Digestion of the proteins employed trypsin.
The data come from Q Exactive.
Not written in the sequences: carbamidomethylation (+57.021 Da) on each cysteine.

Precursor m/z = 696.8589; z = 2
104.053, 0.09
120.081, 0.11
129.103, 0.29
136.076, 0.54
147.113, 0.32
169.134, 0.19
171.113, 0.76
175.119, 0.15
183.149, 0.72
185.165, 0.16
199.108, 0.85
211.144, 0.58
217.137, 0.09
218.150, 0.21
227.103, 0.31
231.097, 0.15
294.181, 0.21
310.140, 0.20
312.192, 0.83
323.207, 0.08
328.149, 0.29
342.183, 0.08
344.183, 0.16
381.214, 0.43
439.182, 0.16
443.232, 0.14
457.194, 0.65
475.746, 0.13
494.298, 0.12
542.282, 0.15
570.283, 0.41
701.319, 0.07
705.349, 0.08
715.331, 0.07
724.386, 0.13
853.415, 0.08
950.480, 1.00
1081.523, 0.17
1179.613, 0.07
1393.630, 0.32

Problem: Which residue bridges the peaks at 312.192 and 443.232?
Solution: The observed gap, 131.040, agrees with the residue mass of methionine (M), 131.040.

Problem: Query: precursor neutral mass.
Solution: The value is 1391.703 Da, the product of (m/z − 1.00728) and 2.

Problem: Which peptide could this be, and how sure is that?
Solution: TPIMPETEIYAK (prob. 0.99)

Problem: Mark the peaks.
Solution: y1 (147.113) | y2 (218.150) | y3 (381.214) | y4 (494.298) | y6 (724.386) | y8 (950.480) | y8++ (475.746) | y9 (1081.523) | b2 (199.108) | b3 (312.192) | b4 (443.232) | y1-H2O (129.103) | b3-H2O (294.181) | a2 (171.113) | int PI-CO (183.149) | int PI (211.144) | int PE (227.103) | int ET (231.097) | int PET-H2O (310.140) | int PET (328.149) | int PIM (342.183) | int TEI (344.183) | int PETE (457.194) | M immonium (104.053) | Y immonium (136.076)

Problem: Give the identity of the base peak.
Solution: m/z 950.480 is labelled y8, which refers to the last 8 residues (PETEIYAK), charge 1+.

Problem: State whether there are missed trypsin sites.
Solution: There are none.